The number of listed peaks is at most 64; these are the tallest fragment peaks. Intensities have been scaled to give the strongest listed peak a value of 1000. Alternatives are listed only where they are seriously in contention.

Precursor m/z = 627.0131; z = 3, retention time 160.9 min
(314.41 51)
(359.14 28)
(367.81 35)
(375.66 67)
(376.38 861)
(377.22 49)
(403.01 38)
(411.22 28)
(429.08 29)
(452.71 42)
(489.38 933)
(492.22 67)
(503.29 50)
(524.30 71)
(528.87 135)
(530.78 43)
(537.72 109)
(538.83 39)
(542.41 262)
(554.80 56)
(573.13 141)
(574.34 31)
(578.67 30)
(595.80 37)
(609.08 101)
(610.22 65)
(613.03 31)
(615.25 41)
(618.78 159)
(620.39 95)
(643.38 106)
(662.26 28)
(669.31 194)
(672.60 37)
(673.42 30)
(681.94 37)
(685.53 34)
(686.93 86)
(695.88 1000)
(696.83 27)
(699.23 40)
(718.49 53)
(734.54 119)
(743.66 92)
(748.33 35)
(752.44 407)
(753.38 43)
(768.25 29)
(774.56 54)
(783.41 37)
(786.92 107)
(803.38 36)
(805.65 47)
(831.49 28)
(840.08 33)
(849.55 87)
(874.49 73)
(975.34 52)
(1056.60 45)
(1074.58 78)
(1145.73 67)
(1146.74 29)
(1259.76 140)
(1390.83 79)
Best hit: SLLDLTC(+57.02)ATVANMLK(+229.16)
How sure: secure, 99%
Modifications: carbamidomethylation on C7 and a TMT 6/10/11-plex tag on K15; Chemical formula: C78[13C]4H144N19[15N]O25S2; Calculated mass: 1878.0157 Da; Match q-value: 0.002; Protein: WSKP1 protein (PAPYR_6007, A0ABQ8UGE2); Taxon: Paratrimastix pyriformis; Neutral mass: 1878.017 Da
Explained peaks:
m/z 695.88: b13++
m/z 489.38: y2
m/z 376.38: y1
m/z 752.44: b14++
m/z 542.41: b5
m/z 669.31: y10++
m/z 618.78: y9++
m/z 573.13: b11++
m/z 1259.76: b12
m/z 528.87: b10-H2O++
m/z 734.54: y4
m/z 537.72: b10++
m/z 643.38: b6
m/z 620.39: y3
m/z 743.66: b14-H2O++
m/z 686.93: b13-H2O++
m/z 1390.83: b13
m/z 1074.58: b10
m/z 874.49: b8
m/z 524.30: b5-H2O
m/z 1145.73: b11
m/z 314.41: b3
m/z 377.22: y1 13C
m/z 805.65: y5
m/z 1056.60: b10-H2O
m/z 783.41: y12++
m/z 803.38: b7
m/z 840.08: y13++
m/z 1146.74: b11 13C
m/z 411.22: b4-H2O

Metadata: The biological material was derived from Paratrimastix pyriformis. The proteins underwent trypsin digestion. Data were collected with CID fragmentation on Orbitrap Fusion. The fragment scans are low resolution (about ±0.5 m/z).